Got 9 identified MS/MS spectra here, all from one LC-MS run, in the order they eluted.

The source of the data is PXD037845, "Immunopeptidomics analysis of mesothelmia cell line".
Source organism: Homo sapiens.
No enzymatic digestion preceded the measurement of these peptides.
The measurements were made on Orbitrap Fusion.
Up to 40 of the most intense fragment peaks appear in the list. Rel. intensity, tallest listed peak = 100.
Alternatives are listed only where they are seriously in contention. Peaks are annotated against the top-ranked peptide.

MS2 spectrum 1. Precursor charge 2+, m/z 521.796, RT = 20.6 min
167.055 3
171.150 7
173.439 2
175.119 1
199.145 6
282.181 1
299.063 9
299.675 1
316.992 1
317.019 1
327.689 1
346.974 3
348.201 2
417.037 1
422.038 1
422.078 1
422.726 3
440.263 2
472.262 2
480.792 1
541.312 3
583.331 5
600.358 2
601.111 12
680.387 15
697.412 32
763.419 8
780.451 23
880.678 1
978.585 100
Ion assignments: 175.119 -> y1 +R, 600.358 -> y5, 697.412 -> y6 +P, 422.726 -> y7^2+ +M(+15.99), 472.262 -> y8^2+ +V, 199.145 -> b2 +VV, 583.331 -> y5-NH3, 680.387 -> y6-NH3, 780.451 -> y7-CH4SO, 440.263 -> y8-CH4SO^2+, 282.181 -> b3-CH4SO, 171.150 -> a2
Peptide candidates:
1. VVM(+15.99)PPTRAR (confident)
Stretches of unproven order: P5-A8

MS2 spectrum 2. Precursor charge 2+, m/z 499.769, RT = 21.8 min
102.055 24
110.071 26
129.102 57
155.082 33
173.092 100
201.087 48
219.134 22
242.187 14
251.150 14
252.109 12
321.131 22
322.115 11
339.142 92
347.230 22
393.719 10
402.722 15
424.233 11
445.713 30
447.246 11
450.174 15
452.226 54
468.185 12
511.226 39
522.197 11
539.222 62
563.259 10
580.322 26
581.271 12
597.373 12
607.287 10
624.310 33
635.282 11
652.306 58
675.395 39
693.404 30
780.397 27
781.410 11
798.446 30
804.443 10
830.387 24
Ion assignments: 219.134 -> y2 +LS, 347.230 -> y3 +K, 597.373 -> y5 +HI, 798.446 -> y7 +SN, 201.087 -> b2 +AE, 539.222 -> b5 +SNH, 652.306 -> b6 +I, 780.397 -> b7 +K, 447.246 -> b8^2+ +L, 693.404 -> y6-H2O, 522.197 -> b5-NH3, 635.282 -> b6-NH3, 173.092 -> a2, 511.226 -> a5, 624.310 -> a6, 242.187 -> int IK, 251.150 -> int HI, 252.109 -> int NH, 321.131 -> int SNH-H2O, 339.142 -> int SNH, 452.226 -> int SNHI, 468.185 -> int ESNH, 102.055 -> imm E, 110.071 -> imm H
Peptide candidates:
1. AESNHIKLS (confident)
Stretches of unproven order: A1-E2, S3-N4

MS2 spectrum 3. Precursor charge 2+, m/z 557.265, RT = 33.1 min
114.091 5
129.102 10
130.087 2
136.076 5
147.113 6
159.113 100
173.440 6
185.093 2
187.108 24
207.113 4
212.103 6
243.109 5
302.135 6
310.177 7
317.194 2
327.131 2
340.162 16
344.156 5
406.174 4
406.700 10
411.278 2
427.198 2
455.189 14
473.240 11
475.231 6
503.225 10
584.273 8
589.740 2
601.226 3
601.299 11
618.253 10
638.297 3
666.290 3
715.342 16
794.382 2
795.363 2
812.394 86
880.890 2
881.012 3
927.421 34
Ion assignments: 147.113 -> y1 +K, 310.177 -> y2 +Y, 473.240 -> y3 +Y, 601.299 -> y4 +Q, 715.342 -> y5 +N, 812.394 -> y6 +P, 406.700 -> y6^2+, 927.421 -> y7 +D, 187.108 -> b2 +SV, 302.135 -> b3 +D, 129.102 -> y1-H2O, 130.087 -> y1-NH3, 584.273 -> y4-NH3, 795.363 -> y6-NH3, 159.113 -> a2, 212.103 -> int PN, 243.109 -> int NQ, 327.131 -> int DPN, 340.162 -> int PNQ, 406.174 -> int NQY, 455.189 -> int DPNQ, 503.225 -> int PNQY, 666.290 -> int PNQYY, 136.076 -> imm Y
Peptide candidates:
1. SVDPNQYYK (confident)
Stretches of unproven order: S1-V2

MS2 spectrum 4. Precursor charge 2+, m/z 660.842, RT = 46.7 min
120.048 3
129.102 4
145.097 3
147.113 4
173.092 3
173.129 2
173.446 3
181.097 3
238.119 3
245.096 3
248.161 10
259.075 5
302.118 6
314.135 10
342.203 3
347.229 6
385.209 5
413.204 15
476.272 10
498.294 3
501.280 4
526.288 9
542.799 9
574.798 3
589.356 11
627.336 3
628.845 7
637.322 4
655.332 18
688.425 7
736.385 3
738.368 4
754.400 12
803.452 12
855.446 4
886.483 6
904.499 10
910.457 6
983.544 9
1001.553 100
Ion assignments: 147.113 -> y1 +K, 248.161 -> y2 +T, 347.229 -> y3 +V, 476.272 -> y4 +E, 589.356 -> y5 +L, 688.425 -> y6 +V, 803.452 -> y7 +D, 904.499 -> y8 +T, 1001.553 -> y9 +P, 501.280 -> y9^2+, 574.798 -> y10^2+ +M(+15.99), 173.092 -> b2 +AT, 129.102 -> y1-H2O, 886.483 -> y8-H2O, 983.544 -> y9-H2O, 542.799 -> y10-CH4SO^2+, 302.118 -> b3-H2O, 910.457 -> b9-CH4SO, 145.097 -> a2, 628.845 -> precursor-CH4SO^2+, 245.096 -> int M(+15.99)P, 314.135 -> int PTD, 342.203 -> int VLE, 413.204 -> int PTDV, 526.288 -> int PTDVL, 655.332 -> int PTDVLE
Peptide candidates:
1. ATM(+15.99)PTDVLEVTK (confident)
Stretches of unproven order: A1-T2

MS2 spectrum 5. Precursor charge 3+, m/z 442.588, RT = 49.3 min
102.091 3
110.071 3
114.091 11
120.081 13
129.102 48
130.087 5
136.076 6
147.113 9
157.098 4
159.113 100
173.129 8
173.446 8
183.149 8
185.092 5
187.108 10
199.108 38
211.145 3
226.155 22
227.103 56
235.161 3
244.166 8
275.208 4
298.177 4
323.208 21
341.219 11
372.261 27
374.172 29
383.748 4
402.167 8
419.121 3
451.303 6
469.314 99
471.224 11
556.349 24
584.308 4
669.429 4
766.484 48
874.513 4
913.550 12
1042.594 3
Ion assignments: 147.113 -> y1 +K, 275.208 -> y2 +K, 372.261 -> y3 +P, 469.314 -> y4 +P, 235.161 -> y4^2+, 556.349 -> y5 +S, 669.429 -> y6 +L, 766.484 -> y7 +P, 383.748 -> y7^2+, 913.550 -> y8 +F, 1042.594 -> y9 +E, 187.108 -> b2 +SV, 129.102 -> y1-H2O, 130.087 -> y1-NH3, 451.303 -> y4-H2O, 159.113 -> a2, 157.098 -> int SP-CO, 183.149 -> int PL-CO, 185.092 -> int SP, 199.108 -> int PE-CO, 211.145 -> int PL, 226.155 -> int PK, 227.103 -> int PE, 298.177 -> int PLS, 323.208 -> int PPK, 374.172 -> int PEF, 471.224 -> int PEFP, 584.308 -> int PEFPL, 120.081 -> imm F
Peptide candidates:
1. SVPEFPLSPPKK (confident)
Stretches of unproven order: S1-V2

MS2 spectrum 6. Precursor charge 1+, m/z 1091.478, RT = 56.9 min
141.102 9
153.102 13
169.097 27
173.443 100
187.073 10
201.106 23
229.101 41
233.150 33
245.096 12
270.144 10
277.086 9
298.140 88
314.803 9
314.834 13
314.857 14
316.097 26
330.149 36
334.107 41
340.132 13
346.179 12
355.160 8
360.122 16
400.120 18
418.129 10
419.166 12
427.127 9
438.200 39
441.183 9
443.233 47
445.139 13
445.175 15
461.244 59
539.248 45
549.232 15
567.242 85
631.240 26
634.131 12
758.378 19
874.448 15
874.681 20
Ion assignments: 233.150 -> y2 +TI, 461.244 -> y4 +PM, 758.378 -> y7 +PAE, 187.073 -> b2 +GE, 334.107 -> b3 +M(+15.99), 631.240 -> b6 +PAE, 346.179 -> y3-H2O, 443.233 -> y4-H2O, 438.200 -> b5-CH4SO, 567.242 -> b6-CH4SO
Peptide candidates:
1. GEM(+15.99)PAEPMTI (fairly confident)
Stretches of unproven order: G1-E2, P4-E6, P7-M8, T9-I10

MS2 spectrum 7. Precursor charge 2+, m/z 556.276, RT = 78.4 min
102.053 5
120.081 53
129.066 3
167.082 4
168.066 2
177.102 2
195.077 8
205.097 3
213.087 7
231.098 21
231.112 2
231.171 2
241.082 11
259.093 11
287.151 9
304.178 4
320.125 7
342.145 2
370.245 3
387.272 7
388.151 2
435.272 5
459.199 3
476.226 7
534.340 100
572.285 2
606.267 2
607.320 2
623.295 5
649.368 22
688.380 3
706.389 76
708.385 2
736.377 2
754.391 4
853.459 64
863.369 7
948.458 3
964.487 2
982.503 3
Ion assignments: 231.171 -> y2 +LV, 387.272 -> y3 +R, 534.340 -> y4 +F, 649.368 -> y5 +D, 706.389 -> y6 +G, 853.459 -> y7 +F, 982.503 -> y8 +E, 259.093 -> b2 +EE, 370.245 -> y3-NH3, 688.380 -> y6-H2O, 964.487 -> y8-H2O, 241.082 -> b2-H2O, 388.151 -> b3-H2O, 863.369 -> b7-H2O, 102.053 -> a1, 231.098 -> a2, 177.102 -> int FG-CO, 205.097 -> int FG, 304.178 -> int FR, 320.125 -> int FGD, 476.226 -> int GDFR, 120.081 -> imm F
Peptide candidates:
1. EEFGDFRLV (confident)
Stretches of unproven order: L8-V9

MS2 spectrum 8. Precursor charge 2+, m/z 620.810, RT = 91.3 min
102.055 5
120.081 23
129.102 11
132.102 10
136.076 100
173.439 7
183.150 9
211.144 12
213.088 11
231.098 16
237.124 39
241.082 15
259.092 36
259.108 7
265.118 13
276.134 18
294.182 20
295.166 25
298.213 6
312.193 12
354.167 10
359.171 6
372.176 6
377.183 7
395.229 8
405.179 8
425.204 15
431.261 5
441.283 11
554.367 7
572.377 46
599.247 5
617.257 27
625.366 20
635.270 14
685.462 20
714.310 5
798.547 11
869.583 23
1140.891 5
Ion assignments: 132.102 -> y1 +L, 295.166 -> y2 +Y, 259.092 -> b2 +EE, 635.270 -> b5 +FQT, 241.082 -> b2-H2O, 617.257 -> b5-H2O, 714.310 -> b6-H2O, 102.055 -> a1, 231.098 -> a2, 183.150 -> int PI-CO, 211.144 -> int PI, 237.124 -> int TY-CO, 265.118 -> int TY, 276.134 -> int FQ, 294.182 -> int TPI-H2O, 312.193 -> int TPI, 359.171 -> int FQT-H2O, 377.183 -> int FQT, 405.179 -> int EFQ, 120.081 -> imm F, 136.076 -> imm Y
Peptide candidates:
1. EEFQTPITYL (fairly confident)
Stretches of unproven order: F3-T5, P6-T8
Probable second peptide in the scan: EEIAIIPSKKL (2+, m/z 620.88): 372.176 -> b3, 572.377 -> y5, 685.462 -> y6, 798.547 -> y7, 869.583 -> y8

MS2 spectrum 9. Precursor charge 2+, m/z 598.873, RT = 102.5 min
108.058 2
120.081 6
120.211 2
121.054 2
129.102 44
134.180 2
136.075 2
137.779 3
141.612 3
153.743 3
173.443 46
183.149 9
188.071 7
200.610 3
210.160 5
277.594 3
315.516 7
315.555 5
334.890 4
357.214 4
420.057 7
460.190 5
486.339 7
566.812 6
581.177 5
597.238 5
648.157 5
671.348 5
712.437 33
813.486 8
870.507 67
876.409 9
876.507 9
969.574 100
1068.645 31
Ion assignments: 486.339 -> y4, 712.437 -> y6 +PE, 813.486 -> y7 +T, 870.507 -> y8 +G, 969.574 -> y9 +V, 1068.645 -> y10 +V, 210.160 -> b2-H2O, 357.214 -> int VVGT
Peptide candidates:
1. KVVGTPEVLRV (confident)
Stretches of unproven order: P6-E7, V8-V11